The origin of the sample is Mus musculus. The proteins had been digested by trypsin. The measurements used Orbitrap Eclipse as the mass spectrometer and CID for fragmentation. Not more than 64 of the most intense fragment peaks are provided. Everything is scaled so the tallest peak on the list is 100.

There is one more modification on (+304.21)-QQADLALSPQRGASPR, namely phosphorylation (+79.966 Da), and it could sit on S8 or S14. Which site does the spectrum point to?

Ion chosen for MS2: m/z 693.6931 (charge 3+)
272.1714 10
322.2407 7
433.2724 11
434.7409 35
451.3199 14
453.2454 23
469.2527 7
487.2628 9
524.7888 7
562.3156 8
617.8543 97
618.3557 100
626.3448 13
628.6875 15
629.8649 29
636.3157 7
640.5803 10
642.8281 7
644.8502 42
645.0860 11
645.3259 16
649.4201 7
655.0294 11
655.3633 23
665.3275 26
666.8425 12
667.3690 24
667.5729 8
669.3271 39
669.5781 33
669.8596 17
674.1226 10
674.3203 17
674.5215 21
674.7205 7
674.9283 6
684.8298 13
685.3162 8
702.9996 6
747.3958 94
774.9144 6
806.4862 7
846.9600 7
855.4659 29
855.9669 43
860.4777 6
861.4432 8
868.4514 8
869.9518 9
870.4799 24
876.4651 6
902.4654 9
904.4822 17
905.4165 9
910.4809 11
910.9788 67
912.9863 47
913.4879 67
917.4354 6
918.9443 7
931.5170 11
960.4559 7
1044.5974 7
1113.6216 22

S8 fits y8(2+) at 434.7409 and y5 at 487.2628; the alternative, S14, fails to. Modification site S8, peptide (+304.21)-QQADLALS(+79.97)PQRGASPR.

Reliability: good, 95%
Next best: (+304.21)-QQADLALSPQRGAS(+79.97)PR (speculative, 5%)
Ion assignments under the best match: y2 (272.1714), y5 (487.2628), y8(2+) (434.7409), y12(2+) (666.8425), b1 (433.2724), b4 (747.3958), b5 (860.4777), b6 (931.5170), b7 (1044.5974), y5-H2O (469.2527), y12-H3PO4(2+) (617.8543), y15-H3PO4(2+) (774.9144), b8-H3PO4 (1113.6216), b14-H3PO4(2+) (855.4659), y12-H3PO4(2+) 13C (618.3557), b14-H3PO4(2+) 13C (855.9669)